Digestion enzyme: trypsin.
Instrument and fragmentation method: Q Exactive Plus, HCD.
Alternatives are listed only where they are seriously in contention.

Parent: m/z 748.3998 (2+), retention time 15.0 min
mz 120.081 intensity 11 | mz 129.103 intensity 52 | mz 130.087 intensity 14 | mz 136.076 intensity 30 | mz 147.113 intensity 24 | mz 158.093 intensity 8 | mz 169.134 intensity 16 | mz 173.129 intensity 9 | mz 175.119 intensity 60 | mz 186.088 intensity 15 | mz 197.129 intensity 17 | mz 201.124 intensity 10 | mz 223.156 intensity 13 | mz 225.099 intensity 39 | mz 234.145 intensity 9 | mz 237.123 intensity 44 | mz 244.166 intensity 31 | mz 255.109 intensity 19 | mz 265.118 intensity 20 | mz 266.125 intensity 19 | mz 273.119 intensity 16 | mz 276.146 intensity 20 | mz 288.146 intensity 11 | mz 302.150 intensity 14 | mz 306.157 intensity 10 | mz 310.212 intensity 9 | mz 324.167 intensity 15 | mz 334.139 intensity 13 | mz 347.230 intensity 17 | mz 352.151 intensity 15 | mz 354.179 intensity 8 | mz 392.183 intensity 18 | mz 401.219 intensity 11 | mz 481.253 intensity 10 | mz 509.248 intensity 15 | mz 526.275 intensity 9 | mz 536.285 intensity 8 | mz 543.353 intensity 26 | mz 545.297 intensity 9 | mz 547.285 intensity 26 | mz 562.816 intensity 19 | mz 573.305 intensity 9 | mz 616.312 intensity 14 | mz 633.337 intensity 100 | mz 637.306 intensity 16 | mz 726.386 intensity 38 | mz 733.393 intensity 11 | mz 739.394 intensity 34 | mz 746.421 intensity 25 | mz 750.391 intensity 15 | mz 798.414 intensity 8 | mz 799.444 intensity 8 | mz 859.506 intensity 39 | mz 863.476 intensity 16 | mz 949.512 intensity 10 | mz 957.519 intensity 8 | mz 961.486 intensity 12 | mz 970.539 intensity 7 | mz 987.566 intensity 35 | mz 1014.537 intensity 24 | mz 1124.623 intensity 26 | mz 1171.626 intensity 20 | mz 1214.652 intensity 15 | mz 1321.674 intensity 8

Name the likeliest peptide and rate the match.
GQSVHQLLPPTYR, probability 0.90

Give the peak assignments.
633.337 y5 | 175.119 y1 | 237.123 int(TY-CO) | 859.506 y7 | 987.566 y8 | 739.394 parent-H2O++ | 136.076 imm Y | 1124.623 y9 | 746.421 y6 | 265.118 int(TY) | 266.125 int(HQ) | 255.109 b3-H2O | 562.816 y9++ | 273.119 b3 | 637.306 b6 | 863.476 b8 | 324.167 int(SVH) | 186.088 b2 | 509.248 b5 | 750.391 b7 | 616.312 y5-NH3 | 481.253 a5 | 306.157 int(SVH-H2O) | 354.179 b4-H2O | 536.285 y4 | 158.093 a2 | 970.539 y8-NH3

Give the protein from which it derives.
ATP-dependent RNA helicase DHX29 (DHX29, Q7Z478), residues 451 to 463.